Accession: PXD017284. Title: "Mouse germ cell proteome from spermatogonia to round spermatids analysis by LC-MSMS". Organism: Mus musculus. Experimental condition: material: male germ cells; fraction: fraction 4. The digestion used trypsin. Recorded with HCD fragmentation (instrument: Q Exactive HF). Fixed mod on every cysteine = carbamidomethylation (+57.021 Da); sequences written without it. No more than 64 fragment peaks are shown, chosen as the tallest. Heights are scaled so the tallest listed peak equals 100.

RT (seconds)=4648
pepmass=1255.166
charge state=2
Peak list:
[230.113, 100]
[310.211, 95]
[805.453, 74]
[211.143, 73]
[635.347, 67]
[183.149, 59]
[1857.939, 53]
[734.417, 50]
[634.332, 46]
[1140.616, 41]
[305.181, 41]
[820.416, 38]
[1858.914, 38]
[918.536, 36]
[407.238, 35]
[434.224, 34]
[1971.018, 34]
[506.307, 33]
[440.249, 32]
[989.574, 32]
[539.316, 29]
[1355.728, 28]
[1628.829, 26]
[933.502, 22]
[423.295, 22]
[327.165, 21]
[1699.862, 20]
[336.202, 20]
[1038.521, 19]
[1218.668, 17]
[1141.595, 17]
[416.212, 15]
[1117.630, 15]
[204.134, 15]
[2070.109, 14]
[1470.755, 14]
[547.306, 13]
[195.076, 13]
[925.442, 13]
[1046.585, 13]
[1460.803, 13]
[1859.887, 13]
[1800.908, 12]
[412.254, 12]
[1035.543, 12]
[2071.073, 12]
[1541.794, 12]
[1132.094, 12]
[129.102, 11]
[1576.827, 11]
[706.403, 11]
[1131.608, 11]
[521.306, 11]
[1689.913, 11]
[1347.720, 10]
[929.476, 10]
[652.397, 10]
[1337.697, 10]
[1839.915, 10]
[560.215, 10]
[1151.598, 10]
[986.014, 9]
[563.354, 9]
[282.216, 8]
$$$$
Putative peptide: TQPIVLGTASADHTALLWSIETGK
How sure: 99%
Chemical formula: C112H181N29O36
Share of listed intensity explained: 63%
Cleavages seen: 20 of 23
Protein match: WD repeat-containing protein 37 (Wdr37, Q8CBE3)
Residues: 167-190
Protein's organism: Mus musculus
Neutral mass: 2508.317 Da
Assignments:
m/z 129.102: y(1)-H2O
m/z 183.149: int(PI-CO)
m/z 204.134: y(2)
m/z 211.143: int(PI)
m/z 230.113: b(2)
m/z 305.181: y(3)
m/z 310.211: int(PIV)
m/z 327.165: b(3)
m/z 412.254: a(4)
m/z 416.212: y(4)-H2O
m/z 423.295: int(PIVL)
m/z 434.224: y(4)
m/z 440.249: b(4)
m/z 521.306: b(5)-H2O
m/z 539.316: b(5)
m/z 547.306: y(5)
m/z 652.397: b(6)
m/z 820.416: y(7)
m/z 929.476: y(18)^2
m/z 933.502: y(8)
m/z 986.014: y(19)^2
m/z 1035.543: y(20)^2
m/z 1046.585: y(9)
m/z 1117.630: y(10)
m/z 1131.608: y(22)-H2O^2
m/z 1132.094: y(22)-NH3^2
m/z 1140.616: y(22)^2
m/z 1218.668: y(11)
m/z 1355.728: y(12)
m/z 1470.755: y(13)
m/z 1541.794: y(14)
m/z 1576.827: b(16)
m/z 1628.829: y(15)
m/z 1689.913: b(17)
m/z 1699.862: y(16)
m/z 1800.908: y(17)
m/z 1839.915: y(18)-H2O
m/z 1857.939: y(18)
m/z 1971.018: y(19)